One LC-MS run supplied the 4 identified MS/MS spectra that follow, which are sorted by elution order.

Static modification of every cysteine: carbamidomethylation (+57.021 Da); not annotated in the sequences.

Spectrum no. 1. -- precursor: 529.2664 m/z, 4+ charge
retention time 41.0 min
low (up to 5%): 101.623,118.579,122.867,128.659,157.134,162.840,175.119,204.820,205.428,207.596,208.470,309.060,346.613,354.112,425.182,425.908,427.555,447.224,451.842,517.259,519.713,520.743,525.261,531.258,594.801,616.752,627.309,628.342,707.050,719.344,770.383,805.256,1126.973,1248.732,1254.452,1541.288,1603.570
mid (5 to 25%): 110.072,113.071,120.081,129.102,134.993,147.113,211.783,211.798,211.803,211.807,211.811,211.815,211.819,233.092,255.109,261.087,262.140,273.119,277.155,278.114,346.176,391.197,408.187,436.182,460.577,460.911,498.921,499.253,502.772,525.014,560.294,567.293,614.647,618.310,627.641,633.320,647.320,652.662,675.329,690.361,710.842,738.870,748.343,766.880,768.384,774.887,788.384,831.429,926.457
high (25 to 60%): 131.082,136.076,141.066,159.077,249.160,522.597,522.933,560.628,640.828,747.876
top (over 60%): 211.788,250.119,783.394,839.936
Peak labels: 147.113 -> y1 +K, 262.140 -> y2 +D, 633.320 -> y5 +KNE, 748.343 -> y6 +D, 250.119 -> y6^3, 502.772 -> y8^2 +KK, 567.293 -> y9^2 +E, 640.828 -> y10^2 +F, 427.555 -> y10^3, 690.361 -> y11^2 +V, 460.577 -> y11^3, 747.876 -> y12^2 +D, 498.921 -> y12^3, 783.394 -> y13^2 +A, 522.597 -> y13^3, 839.936 -> y14^2 +L, 560.294 -> y14^3, 614.647 -> y15^3 +Y, 652.662 -> y16^3 +N, 159.077 -> b2 +GT, 273.119 -> b3 +N, 436.182 -> b4 +Y, 618.310 -> b16^3, 129.102 -> y1-H2O, 738.870 -> y12-H2O^2, 774.887 -> y13-NH3^2, 831.429 -> y14-NH3^2, 141.066 -> b2-H2O, 255.109 -> b3-H2O, 531.258 -> b5-H2O, 131.082 -> a2, 408.187 -> a4, 525.014 -> prec-NH3^4, 249.160 -> YL-CO internal, 277.155 -> YL internal, 278.114 -> NY internal, 391.197 -> NYL internal, 120.081 -> Imm-F, 136.076 -> Imm-Y, 460.911 -> y11^3 isotope, 499.253 -> y12^3 isotope, 522.933 -> y13^3 isotope, 525.261 -> prec-NH3^4 isotope
Call: GTNYLADVFEKKDKNEDK - 99%
Chemical formula: C92H144N24O33
Explained intensity: 65%

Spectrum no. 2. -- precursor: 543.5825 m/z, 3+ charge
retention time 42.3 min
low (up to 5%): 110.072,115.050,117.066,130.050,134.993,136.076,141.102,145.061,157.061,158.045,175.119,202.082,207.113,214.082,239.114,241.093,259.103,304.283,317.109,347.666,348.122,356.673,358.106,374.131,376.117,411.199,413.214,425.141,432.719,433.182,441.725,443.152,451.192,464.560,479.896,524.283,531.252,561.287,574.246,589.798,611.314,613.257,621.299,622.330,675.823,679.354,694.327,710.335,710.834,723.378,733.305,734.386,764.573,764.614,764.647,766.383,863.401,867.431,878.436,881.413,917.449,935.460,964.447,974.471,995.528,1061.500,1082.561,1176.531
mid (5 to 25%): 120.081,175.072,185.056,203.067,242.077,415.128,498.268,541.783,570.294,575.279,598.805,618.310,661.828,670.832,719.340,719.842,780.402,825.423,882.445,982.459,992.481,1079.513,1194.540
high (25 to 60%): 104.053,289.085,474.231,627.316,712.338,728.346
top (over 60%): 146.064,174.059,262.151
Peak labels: 175.119 -> y1 +R, 262.151 -> y2 +S, 474.231 -> y4 +PD, 575.279 -> y5 +T, 712.338 -> y6 +H, 356.673 -> y6^2, 825.423 -> y7 +L, 413.214 -> y7^2, 882.445 -> y8 +G, 441.725 -> y8^2, 995.528 -> y9 +L, 498.268 -> y9^2, 1082.561 -> y10 +S, 541.783 -> y10^2, 570.294 -> y11^2 +G, 598.805 -> y12^2 +G, 627.316 -> y13^2 +G, 670.832 -> y14^2 +S, 728.346 -> y15^2 +D, 174.059 -> b1 +[Acetyl]-M, 289.085 -> b2 +D, 376.117 -> b3 +S, 694.327 -> y6-H2O, 347.666 -> y6-H2O^2, 432.719 -> y8-H2O^2, 561.287 -> y11-H2O^2, 589.798 -> y12-H2O^2, 618.310 -> y13-H2O^2, 661.828 -> y14-H2O^2, 719.340 -> y15-H2O^2, 358.106 -> b3-H2O, 415.128 -> b4-H2O, 146.064 -> a1, 348.122 -> a3, 115.050 -> GG internal, 117.066 -> SG-CO internal, 145.061 -> SG internal, 175.072 -> DS-CO internal, 185.056 -> DS-H2O internal, 202.082 -> SGG internal, 203.067 -> DS internal, 239.114 -> HT internal, 259.103 -> SGGG internal, 317.109 -> DSGG internal, 451.192 -> HTPD internal, 104.053 -> Imm-M, 110.072 -> Imm-H, 719.842 -> y15-H2O^2 isotope
Call: [Acetyl]-MDSGGGSLGLHTPDSR - 99%
Chemical formula: C65H105N21O26S
Explained intensity: 83%

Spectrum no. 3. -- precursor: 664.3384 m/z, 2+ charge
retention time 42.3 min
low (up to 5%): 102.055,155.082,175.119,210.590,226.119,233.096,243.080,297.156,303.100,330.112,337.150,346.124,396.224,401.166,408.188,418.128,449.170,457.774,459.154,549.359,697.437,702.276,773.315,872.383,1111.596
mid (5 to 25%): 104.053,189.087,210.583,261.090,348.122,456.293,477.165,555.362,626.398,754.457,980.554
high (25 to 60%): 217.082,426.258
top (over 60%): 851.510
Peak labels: 175.119 -> y1 +R, 456.293 -> y4 +PAL, 555.362 -> y5 +V, 626.398 -> y6 +A, 697.437 -> y7 +A, 754.457 -> y8 +G, 851.510 -> y9 +P, 426.258 -> y9^2, 980.554 -> y10 +E, 1111.596 -> y11 +M, 217.082 -> b2 +SE, 348.122 -> b3 +M, 477.165 -> b4 +E, 702.276 -> b7 +PGA, 773.315 -> b8 +A, 872.383 -> b9 +V, 330.112 -> b3-H2O, 459.154 -> b4-H2O, 189.087 -> a2, 449.170 -> a4, 155.082 -> PG internal, 226.119 -> PGA internal, 233.096 -> EM-CO internal, 243.080 -> EM-H2O internal, 261.090 -> EM internal, 297.156 -> PGAA internal, 396.224 -> PGAAV internal, 102.055 -> Imm-E, 104.053 -> Imm-M
Call: SEMEPGAAVPALR - 99%
Chemical formula: C56H94N16O19S
Explained intensity: 92%

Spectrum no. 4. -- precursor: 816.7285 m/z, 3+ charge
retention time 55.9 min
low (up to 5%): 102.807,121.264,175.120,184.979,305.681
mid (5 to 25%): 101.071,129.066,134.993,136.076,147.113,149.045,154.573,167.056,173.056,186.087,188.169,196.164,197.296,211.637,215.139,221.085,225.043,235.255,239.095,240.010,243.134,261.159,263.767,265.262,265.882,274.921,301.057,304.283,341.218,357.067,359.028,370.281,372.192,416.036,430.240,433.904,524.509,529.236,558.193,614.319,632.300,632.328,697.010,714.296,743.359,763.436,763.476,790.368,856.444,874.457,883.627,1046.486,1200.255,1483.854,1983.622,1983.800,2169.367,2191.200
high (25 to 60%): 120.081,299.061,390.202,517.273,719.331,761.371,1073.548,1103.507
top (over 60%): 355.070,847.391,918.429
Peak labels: 175.120 -> y1 +R, 430.240 -> y4 +PSA, 517.273 -> y5 +S, 632.300 -> y6 +D, 719.331 -> y7 +S, 790.368 -> y8 +A, 847.391 -> y9 +G, 918.429 -> y10 +A, 1046.486 -> y11 +Q, 1103.507 -> y12 +G, 243.134 -> b2 +EL, 390.202 -> b3 +F, 632.328 -> b5 +IE, 761.371 -> b6 +E, 874.457 -> b7 +I, 1073.548 -> b9 +QA, 372.192 -> b3-H2O, 614.319 -> b5-H2O, 743.359 -> b6-H2O, 856.444 -> b7-H2O, 215.139 -> a2, 129.066 -> AG internal, 186.087 -> QG internal, 261.159 -> LF internal, 101.071 -> Imm-Q, 120.081 -> Imm-F
Call: ELFIEEIQAGSQGQAGASDSPSAR - 99%
Chemical formula: C102H162N30O40
Explained intensity: 55%

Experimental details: Sample origin: Homo sapiens. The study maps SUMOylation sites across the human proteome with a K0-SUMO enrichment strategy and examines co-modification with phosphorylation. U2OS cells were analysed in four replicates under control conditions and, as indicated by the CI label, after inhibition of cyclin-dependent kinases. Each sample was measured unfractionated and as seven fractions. The sample: strain: U2OS; material: cells; extract: SUMO-modified peptides enriched; method: Q Exactive HF, fractionated; fraction: fraction 2. Proteolytic enzyme: trypsin. Ion dissociation was performed by HCD.